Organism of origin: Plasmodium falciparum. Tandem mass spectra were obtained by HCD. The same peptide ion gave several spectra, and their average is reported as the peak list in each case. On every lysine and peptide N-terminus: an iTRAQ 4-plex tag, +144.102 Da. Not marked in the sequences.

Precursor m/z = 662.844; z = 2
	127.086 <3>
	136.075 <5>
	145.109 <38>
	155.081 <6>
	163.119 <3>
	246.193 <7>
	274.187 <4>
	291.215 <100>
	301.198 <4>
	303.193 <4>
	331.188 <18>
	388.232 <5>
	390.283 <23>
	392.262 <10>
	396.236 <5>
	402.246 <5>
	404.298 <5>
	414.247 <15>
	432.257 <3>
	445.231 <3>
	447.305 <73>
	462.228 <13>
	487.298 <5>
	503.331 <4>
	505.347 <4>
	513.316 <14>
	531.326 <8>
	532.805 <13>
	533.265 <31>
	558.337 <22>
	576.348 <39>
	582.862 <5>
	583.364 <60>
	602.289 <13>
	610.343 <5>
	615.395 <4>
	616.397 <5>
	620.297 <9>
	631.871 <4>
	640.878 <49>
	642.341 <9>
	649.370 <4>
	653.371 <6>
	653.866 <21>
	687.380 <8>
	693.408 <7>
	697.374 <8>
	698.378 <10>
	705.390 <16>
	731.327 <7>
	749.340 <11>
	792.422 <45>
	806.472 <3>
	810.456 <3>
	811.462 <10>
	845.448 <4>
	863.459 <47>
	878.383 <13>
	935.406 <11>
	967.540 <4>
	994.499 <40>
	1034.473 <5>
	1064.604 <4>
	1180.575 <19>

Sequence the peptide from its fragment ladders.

Charge 2+ and m/z 662.844 put the neutral mass of the precursor at 1323.673 Da.

Here is the y series, read from the C-terminus and starting from water plus a proton (19.018):
y1 291.215: +272.197 = K(+144.10)
y2 390.283: +99.068 = V
y3 447.305: +57.022 = G
y4 576.348: +129.043 = E
y5 705.390: +129.042 = E
y6 792.422: +87.032 = S
y7 863.459: +71.037 = A
y8 994.499: +131.040 = M
What remains between the final y ion and the whole peptide (MH+)? 330.18 = W with the terminal +144.10

b ions read from the N-terminal end; the starting point is a proton (1.007):
b1 331.188: +330.181 = W with the terminal +144.10
b2 462.228: +131.040 = M
b3 533.265: +71.037 = A
b4 620.297: +87.032 = S
b5 749.340: +129.043 = E
b6 878.383: +129.043 = E
b7 935.406: +57.023 = G
b8 1034.473: +99.067 = V
Last b -> MH+ - H2O (whole peptide): 272.20 = K(+144.10)

The matched peptide is WMASEEGVK, calculated mass 1323.674 Da.

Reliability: 99%
Peak annotations: {"145.109": "intact tag", "274.187": "y1-NH3", "291.215": "y1", "303.193": "a1", "331.188": "b1", "390.283": "y2", "447.305": "y3", "462.228": "b2", "533.265": "b3", "558.337": "y4-H2O", "576.348": "y4", "602.289": "b4-H2O", "620.297": "b4", "687.380": "y5-H2O", "705.390": "y5", "731.327": "b5-H2O", "749.340": "b5", "792.422": "y6", "845.448": "y7-H2O", "863.459": "y7", "878.383": "b6", "935.406": "b7", "994.499": "y8", "1034.473": "b8"}